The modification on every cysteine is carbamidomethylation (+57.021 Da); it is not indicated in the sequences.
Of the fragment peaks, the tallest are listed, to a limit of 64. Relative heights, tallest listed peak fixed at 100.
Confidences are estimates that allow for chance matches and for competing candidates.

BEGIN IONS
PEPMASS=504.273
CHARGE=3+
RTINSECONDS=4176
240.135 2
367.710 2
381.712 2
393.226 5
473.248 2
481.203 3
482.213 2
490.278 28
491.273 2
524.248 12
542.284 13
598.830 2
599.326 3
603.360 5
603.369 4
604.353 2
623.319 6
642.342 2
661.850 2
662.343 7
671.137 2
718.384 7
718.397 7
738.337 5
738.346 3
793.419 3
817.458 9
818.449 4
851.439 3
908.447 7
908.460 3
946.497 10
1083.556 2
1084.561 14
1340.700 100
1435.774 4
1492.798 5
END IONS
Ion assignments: 393.226 (y3+ +AFR); 490.278 (y4+ +P); 603.360 (y5+ +L); 718.384 (y6+ +D); 817.458 (y7+ +V); 946.497 (y8+ +E); 1083.556 (y9+ +H); 542.284 (y9++); 598.830 (y10++ +I); 642.342 (y11++ +S); 1340.700 (y12+ +G); 793.419 (b8+); 908.447 (b9+ +D); 473.248 (y4-NH3+); 661.850 (y12-H2O++); 662.343 (y12-NH3++); 1435.774 (y13-H2O+); 481.203 (int. HEVD)
Candidates, best first:
1. GLGSIHEVDLPAFR (prob. 99%)
Chemical formula: C68H107N19O20; Calculated mass: 1509.7940 Da; Explained intensity: 72%; Backbone bonds with an ion: 10 of 13; Protein match: Uncharacterized protein (A0A6M4B9T0); Precursor neutral mass: 1509.797 Da; Peptide ends: one end was not made by the enzyme; Residues the ladder does not order: G1-L2, A12-R14

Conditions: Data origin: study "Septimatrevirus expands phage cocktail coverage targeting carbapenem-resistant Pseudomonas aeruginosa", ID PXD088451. Septimatrevirus and Pbunavirus phages were isolated and characterized for host range against carbapenem-resistant Pseudomonas aeruginosa, cytotoxicity and cocktail stability. Proteomics was used to characterize a purified phage preparation (virion proteins); a single run is deposited. The peptides result from digestion with trypsin. The mass spectrometer was timsTOF HT.